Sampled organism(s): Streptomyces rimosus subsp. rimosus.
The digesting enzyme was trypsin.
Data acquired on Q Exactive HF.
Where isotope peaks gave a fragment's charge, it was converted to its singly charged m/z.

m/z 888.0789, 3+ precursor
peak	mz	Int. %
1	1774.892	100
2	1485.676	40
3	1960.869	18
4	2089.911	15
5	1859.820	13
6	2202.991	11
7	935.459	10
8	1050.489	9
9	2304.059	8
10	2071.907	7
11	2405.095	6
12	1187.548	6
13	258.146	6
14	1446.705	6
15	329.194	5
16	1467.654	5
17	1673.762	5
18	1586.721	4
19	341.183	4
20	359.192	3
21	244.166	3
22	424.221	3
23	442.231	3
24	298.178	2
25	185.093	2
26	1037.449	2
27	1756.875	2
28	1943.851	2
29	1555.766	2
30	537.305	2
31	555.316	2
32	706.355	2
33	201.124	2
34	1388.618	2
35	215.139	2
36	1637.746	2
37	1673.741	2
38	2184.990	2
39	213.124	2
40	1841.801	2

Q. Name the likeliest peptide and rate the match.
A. TGVTTLETGESTPSNHDGTATFEGPR
Est. probability: 0.99
Other contenders: nothing close

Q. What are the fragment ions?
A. {"y3": 329.194, "y6": 706.355, "y9": 935.459, "y10": 1050.489, "y11": 1187.548, "y13": 1388.618, "y14": 1485.676, "y15": 1586.721, "y16": 1673.741, "y18": 1859.820, "y19": 1960.869, "y20": 2089.911, "y21": 2202.991, "y22": 2304.059, "y23": 2405.095, "b3": 258.146, "b4": 359.192, "y14-H2O": 1467.654, "y18-H2O": 1841.801, "y19-NH3": 1943.851, "y20-H2O": 2071.907, "y21-H2O": 2184.990, "b4-H2O": 341.183, "b5-H2O": 442.231, "b6-H2O": 555.316, "internal PS": 185.093, "internal VT": 201.124, "internal TL": 215.139}